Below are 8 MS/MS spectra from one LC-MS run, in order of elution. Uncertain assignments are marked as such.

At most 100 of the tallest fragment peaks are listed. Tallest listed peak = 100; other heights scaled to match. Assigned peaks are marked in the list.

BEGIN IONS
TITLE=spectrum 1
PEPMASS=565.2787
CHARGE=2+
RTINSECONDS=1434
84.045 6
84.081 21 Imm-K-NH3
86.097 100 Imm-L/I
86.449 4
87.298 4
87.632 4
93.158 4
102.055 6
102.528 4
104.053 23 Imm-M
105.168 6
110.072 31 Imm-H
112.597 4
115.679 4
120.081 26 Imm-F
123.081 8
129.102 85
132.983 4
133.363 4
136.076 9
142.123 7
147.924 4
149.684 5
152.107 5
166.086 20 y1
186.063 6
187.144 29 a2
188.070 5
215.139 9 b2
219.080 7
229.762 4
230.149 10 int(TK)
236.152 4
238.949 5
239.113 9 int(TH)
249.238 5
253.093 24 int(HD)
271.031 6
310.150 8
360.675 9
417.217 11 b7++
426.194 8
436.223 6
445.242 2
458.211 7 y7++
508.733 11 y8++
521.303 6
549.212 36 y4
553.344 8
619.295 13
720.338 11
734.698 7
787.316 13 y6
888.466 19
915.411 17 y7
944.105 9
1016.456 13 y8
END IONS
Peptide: LTKTHHDMF
Estimated confidence: 0.90

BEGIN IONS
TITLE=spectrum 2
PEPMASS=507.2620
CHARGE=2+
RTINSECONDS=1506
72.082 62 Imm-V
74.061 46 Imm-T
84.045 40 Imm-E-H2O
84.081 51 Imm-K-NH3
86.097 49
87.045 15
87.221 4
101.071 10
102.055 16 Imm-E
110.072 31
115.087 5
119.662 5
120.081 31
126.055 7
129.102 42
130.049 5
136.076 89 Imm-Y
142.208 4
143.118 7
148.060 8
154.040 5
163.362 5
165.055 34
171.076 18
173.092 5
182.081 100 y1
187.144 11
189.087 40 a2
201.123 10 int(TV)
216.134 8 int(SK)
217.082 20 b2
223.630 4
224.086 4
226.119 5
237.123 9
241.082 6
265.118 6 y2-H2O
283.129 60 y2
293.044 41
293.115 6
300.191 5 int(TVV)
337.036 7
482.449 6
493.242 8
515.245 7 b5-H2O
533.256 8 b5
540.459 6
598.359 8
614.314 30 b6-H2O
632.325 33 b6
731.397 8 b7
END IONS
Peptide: SESKTVVTY
Estimated confidence: 0.90

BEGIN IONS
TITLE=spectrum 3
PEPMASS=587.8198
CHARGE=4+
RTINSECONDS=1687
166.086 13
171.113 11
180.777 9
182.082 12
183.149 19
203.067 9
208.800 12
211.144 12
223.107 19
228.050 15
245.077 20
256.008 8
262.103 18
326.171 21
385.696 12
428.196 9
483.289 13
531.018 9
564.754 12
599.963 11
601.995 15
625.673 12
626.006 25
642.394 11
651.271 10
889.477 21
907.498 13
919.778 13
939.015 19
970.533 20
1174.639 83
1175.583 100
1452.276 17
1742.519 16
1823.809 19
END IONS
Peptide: not identified

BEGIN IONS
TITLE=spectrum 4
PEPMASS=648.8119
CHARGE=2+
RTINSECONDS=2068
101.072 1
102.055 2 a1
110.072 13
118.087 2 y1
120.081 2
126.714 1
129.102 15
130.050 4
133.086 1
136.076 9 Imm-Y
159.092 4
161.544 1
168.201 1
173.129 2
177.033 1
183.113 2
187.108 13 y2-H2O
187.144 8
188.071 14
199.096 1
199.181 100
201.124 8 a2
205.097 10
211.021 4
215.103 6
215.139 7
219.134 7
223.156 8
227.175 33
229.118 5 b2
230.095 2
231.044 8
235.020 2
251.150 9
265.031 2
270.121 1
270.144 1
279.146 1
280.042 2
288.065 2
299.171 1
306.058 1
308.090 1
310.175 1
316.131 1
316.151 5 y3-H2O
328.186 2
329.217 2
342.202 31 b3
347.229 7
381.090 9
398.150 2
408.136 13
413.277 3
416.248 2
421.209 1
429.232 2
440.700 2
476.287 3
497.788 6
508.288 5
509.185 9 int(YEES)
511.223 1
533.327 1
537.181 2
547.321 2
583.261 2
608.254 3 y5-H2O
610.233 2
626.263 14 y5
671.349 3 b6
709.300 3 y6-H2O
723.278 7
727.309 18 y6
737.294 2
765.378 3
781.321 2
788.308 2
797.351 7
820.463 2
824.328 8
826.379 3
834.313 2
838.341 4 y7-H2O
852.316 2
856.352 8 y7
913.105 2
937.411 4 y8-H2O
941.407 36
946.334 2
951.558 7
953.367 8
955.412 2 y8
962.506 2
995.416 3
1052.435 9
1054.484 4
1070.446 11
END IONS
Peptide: EVLVETYEESV
Estimated confidence: 0.85
Runners-up: another sequence or form [0.15]

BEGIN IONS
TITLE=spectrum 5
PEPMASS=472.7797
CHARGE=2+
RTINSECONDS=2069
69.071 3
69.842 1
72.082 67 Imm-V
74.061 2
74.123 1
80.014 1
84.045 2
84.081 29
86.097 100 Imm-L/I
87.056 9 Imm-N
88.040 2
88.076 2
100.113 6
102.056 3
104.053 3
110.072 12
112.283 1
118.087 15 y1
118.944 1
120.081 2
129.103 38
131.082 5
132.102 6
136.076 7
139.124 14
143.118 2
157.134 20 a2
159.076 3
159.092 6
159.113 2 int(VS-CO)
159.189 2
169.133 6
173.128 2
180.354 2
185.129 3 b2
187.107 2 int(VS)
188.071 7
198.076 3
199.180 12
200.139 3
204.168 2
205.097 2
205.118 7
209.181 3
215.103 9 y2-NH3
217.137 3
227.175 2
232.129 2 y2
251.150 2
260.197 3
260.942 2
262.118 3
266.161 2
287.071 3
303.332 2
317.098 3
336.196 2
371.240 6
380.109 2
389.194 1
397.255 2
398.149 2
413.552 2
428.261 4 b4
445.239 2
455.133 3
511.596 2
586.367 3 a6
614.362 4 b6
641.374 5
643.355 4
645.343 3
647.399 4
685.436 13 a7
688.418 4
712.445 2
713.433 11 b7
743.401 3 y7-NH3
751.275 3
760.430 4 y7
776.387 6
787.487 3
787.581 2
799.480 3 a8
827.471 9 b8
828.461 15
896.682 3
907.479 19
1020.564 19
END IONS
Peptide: ALSRVSVNV
Estimated confidence: 0.75
Runners-up: another sequence or form [0.25]

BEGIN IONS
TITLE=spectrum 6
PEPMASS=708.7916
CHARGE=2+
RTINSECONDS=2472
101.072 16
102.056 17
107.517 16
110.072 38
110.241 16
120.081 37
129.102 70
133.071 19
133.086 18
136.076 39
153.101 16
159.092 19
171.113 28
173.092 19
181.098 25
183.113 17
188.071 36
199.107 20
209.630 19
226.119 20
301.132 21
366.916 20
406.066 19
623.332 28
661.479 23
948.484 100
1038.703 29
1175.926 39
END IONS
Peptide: no reliable match

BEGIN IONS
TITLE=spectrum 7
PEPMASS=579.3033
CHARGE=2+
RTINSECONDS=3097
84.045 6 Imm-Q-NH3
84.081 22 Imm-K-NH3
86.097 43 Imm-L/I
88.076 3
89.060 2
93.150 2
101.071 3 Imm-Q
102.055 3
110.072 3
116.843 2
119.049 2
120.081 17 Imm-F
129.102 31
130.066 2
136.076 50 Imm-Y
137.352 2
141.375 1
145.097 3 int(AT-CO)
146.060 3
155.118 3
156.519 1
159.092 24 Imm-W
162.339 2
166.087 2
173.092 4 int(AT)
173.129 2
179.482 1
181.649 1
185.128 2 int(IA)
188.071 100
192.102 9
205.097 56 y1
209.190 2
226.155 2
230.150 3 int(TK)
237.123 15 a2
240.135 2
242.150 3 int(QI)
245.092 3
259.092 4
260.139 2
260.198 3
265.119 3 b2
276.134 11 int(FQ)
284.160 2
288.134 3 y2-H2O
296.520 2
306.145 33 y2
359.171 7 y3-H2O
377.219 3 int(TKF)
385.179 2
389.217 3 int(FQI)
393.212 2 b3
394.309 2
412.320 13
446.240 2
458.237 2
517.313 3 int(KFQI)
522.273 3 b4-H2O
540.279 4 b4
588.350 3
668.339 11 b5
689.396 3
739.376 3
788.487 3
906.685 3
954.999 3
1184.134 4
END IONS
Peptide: YTKFQIATW
Estimated confidence: 0.95

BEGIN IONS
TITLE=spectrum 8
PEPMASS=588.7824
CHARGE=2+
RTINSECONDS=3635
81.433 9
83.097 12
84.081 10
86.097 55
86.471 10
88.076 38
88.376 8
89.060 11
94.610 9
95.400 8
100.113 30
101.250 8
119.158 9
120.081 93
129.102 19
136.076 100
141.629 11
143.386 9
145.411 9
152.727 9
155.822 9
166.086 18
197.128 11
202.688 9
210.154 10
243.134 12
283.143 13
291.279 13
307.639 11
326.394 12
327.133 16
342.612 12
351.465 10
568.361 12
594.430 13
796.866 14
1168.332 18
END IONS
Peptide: no peptide assigned

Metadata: Organism: Homo sapiens. Sample conditions: material: ovarian tumor tissue; clinical group: high-grade serous ovarian carcinoma; extract: MHC class I immunoprecipitated peptides (W6/32). Proteolytic digestion was not part of the sample preparation. Acquired on Q Exactive HF.